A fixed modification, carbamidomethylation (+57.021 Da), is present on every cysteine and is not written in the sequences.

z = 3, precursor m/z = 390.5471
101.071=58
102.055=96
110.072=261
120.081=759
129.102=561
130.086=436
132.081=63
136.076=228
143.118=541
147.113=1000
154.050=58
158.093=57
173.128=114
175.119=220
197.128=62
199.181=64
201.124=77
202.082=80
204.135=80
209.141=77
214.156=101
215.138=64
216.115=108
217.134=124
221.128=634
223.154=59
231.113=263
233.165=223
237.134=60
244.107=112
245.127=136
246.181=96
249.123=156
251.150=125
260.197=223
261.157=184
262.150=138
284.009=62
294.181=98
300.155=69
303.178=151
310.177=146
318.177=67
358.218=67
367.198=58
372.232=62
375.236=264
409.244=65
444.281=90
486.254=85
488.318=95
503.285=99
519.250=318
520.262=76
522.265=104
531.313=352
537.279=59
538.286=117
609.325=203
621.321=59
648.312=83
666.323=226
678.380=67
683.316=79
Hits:
1) IHSQESLLSR | 90%
Molecular formula: C49H84N16O17; Explained intensity: 15%
Marked peaks: 375.236 y3, 110.072 immonium H, 175.119 y1, 262.150 y2, 245.127 y2-17, 251.150 b2, 102.055 immonium E, 488.318 y4, 520.262 y9-17^2, 223.154 a2, 101.071 immonium Q, 158.093 y1-17

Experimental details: The peptides come from proteins digested with trypsin. Fragmentation = HCD.